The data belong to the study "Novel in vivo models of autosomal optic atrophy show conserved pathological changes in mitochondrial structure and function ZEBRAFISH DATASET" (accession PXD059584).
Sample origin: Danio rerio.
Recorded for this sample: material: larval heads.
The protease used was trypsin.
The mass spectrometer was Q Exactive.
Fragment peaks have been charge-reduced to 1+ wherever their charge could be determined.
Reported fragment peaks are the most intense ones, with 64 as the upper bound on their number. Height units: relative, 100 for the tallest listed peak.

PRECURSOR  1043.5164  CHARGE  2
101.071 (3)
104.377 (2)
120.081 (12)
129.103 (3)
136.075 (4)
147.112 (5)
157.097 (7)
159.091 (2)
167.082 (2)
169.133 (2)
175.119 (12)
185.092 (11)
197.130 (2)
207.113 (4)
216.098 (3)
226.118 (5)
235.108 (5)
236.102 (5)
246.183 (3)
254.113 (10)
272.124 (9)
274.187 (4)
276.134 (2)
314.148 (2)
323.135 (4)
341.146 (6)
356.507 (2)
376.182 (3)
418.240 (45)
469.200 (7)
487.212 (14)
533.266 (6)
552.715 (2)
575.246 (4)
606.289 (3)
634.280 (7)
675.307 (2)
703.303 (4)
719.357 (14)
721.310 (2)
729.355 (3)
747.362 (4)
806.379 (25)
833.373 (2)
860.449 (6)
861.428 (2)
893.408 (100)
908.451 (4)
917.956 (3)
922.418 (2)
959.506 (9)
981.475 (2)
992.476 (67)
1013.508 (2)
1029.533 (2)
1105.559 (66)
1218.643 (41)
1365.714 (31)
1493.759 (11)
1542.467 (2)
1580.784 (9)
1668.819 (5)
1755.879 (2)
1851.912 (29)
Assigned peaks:
  175.12 y1
  274.19 y2
  418.24 y4
  533.27 y5
  806.38 y7
  893.41 y8
  992.48 y9
  1105.56 y10
  1218.64 y11
  1365.71 y12
  1493.76 y13
  1580.78 y14
  1851.91 y17
  235.11 b2
  721.31 b7
  981.48 b9
  917.96 y17-NH3^2
  314.15 b3-H2O
  575.25 b6-H2O
  703.30 b7-H2O
  207.11 a2
  157.10 int SP-CO
  167.08 int SP-H2O
  185.09 int SP
  216.10 int SQ
  254.11 int SPS-H2O
  272.12 int SPS
  276.13 int QF
  487.21 int PSSSQ
  634.28 int PSSSQF
  101.07 imm Q
  120.08 imm F
  159.09 imm W
Best hit: FSPSSSQFLLVSSWDGSVR (secure, 99%)
PTMs: none | Error: +0.7 ppm | Explained intensity: 83% | Backbone bonds with an ion: 13 of 18 | Measured neutral mass: 2085.018 Da